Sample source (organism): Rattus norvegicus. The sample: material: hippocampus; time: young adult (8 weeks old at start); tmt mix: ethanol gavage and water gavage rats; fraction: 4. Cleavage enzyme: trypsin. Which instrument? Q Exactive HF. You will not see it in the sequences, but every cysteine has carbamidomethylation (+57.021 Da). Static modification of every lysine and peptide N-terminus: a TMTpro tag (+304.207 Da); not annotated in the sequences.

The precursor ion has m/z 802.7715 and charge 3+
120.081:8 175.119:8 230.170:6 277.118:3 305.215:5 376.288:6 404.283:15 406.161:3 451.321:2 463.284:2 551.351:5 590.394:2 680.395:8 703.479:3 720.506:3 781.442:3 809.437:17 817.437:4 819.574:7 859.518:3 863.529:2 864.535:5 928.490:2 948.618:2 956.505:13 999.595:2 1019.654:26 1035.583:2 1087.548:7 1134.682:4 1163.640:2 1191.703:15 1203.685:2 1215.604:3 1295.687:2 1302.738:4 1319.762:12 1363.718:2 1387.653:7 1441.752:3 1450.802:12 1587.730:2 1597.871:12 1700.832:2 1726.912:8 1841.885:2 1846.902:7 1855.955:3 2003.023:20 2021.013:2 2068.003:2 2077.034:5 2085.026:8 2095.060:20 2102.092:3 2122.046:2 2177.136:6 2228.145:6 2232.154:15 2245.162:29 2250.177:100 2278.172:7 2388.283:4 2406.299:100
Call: VFEEFMQGDAEVLKR
Estimated probability: 99%
Elemental formula: C96[13C]14H174N22[15N]4O31S
Intensity explained: 57%
Bonds covered: 13 of 14
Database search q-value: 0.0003
Source protein: Inositol-trisphosphate 3-kinase A (Itpka, P17105)
Position in protein: 356-370
Annotated peaks:
175.119: y1
720.506: y3
819.574: y4
948.618: y5
1019.654: y6
1134.682: y7
1191.703: y8
1319.762: y9
1450.802: y10
1597.871: y11
1726.912: y12
1855.955: y13
928.490: y13(2+)
2003.023: y14
404.283: b1
551.351: b2
680.395: b3
809.437: b4
956.505: b5
1087.548: b6
1215.604: b7
1387.653: b9
1587.730: b11
590.394: y2-NH3
703.479: y3-NH3
1302.738: y9-NH3
376.288: a1
781.442: a4
2406.299: p
277.118: internal-FE
406.161: internal-FEE
120.081: imm. F
305.215: whole tag
Further peaks fit a co-eluting peptide: GTPEQPQCGFSNAVVQILR (3+), giving b2 463.284, b5 817.437, y9 999.595, y11 1203.685, y12 1363.718